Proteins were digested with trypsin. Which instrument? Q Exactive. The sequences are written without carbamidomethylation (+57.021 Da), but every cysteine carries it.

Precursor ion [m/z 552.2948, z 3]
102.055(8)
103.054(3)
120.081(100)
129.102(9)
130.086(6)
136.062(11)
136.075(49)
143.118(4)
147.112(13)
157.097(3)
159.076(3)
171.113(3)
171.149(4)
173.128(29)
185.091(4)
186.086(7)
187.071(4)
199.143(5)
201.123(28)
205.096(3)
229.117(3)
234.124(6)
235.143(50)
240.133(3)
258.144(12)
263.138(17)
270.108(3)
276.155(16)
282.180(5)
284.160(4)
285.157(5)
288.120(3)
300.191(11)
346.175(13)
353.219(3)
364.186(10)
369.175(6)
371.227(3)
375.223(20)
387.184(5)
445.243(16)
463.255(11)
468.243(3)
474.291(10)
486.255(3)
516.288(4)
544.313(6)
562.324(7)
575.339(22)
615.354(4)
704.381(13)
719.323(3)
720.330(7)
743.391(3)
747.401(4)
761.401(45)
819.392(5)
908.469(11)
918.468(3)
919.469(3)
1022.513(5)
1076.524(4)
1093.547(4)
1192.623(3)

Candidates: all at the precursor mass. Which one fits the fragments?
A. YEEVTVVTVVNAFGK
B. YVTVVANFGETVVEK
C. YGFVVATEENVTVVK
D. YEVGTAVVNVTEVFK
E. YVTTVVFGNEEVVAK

The answer is B, YVTVVANFGETVVEK. Series b and y, matched ions: 1 for A, 16 for B, 2 for C, 1 for D and 3 for E.

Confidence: 99%
What each peak is: 147.11: y1+, 276.16: y2+, 375.22: y3+, 474.29: y4+, 575.34: y5+, 704.38: y6+, 761.40: y7+, 908.47: y8+, 1022.51: y9+, 1093.55: y10+, 1192.62: y11+, 263.14: b2+, 364.19: b3+, 463.26: b4+, 562.32: b5+, 747.40: b7+, 129.10: y1-H2O+, 130.09: y1-NH3+, 258.14: y2-H2O+, 743.39: y7-H2O+, 1076.52: y10-NH3+, 346.18: b3-H2O+, 445.24: b4-H2O+, 544.31: b5-H2O+, 615.35: b6-H2O+, 235.14: a2+, 143.12: internal VA-CO, 159.08: internal GE-CO, 171.11: internal VA, 171.15: internal VV-CO, 173.13: internal VT-CO, 186.09: internal AN, 187.07: internal GE, 199.14: internal VV, 201.12: internal VT, 205.10: internal FG, 229.12: internal VE, 270.11: internal GET-H2O, 282.18: internal VTV-H2O, 285.16: internal VAN, 288.12: internal GET, 300.19: internal VTV, 371.23: internal TVVA, 387.18: internal GETV, 102.06: imm E, 120.08: imm F, 136.08: imm Y